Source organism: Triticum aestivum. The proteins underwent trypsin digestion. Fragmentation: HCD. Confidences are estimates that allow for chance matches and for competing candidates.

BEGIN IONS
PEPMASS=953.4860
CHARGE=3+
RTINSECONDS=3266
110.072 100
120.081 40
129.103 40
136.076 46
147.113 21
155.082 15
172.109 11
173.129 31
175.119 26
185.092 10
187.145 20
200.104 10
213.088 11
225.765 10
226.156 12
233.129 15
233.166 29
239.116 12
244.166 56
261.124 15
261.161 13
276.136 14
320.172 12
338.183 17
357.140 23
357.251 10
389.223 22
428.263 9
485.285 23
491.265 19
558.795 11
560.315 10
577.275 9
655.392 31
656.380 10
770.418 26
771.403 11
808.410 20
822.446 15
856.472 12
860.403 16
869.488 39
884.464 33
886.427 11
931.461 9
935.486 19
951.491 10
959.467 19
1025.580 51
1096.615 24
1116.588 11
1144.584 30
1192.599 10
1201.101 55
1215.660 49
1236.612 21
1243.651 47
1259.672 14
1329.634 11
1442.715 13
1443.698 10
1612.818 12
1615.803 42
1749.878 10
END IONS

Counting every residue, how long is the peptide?
It contains 27 residues.

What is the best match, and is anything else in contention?
YQERPPLPYVPGSDYAGVVDAVGPGVR
Match probability: 99%

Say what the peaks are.
  136.08 immonium Y
  175.12 y1
  357.14 internal-PGSD
  428.26 y4
  485.29 y5
  491.27 b8²⁺
  577.28 b4
  655.39 y7
  770.42 y8
  808.41 y17²⁺
  856.47 a7
  869.49 y9
  884.46 b7
  1025.58 y11
  1096.62 y12
  1116.59 a9
  1144.58 b9
  1215.66 a10
  1243.65 b10
  1259.67 y13
  1615.80 y17